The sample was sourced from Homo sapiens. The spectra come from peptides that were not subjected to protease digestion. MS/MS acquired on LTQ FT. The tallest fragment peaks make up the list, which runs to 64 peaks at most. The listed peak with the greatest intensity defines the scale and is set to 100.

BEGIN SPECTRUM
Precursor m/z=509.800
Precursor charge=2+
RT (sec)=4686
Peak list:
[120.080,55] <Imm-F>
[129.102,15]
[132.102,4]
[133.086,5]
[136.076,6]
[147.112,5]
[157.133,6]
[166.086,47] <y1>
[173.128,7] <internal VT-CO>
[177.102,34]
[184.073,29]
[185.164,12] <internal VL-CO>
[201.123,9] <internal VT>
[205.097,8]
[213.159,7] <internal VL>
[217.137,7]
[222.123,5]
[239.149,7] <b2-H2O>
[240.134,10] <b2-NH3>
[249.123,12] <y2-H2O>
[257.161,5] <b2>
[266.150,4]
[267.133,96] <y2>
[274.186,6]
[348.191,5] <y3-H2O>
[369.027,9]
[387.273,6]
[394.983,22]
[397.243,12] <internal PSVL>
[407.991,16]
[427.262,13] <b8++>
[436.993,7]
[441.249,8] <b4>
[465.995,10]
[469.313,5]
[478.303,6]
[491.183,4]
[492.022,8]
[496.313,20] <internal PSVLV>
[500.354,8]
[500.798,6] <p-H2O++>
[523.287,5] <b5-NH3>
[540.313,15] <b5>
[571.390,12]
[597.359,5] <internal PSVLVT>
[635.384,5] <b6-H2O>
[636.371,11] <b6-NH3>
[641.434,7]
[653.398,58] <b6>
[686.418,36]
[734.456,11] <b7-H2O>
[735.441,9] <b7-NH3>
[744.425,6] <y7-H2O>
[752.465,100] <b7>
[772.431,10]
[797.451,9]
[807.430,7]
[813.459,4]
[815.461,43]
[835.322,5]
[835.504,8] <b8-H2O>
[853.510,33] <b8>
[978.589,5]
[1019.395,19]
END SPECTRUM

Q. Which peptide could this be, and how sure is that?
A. KQPSVLVTF
Confidence in the match: 99%

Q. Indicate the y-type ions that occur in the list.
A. y1 and y2.

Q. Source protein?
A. Ankyrin repeat domain-containing protein 17 (ANKRD17, O75179), residues 1651 to 1659.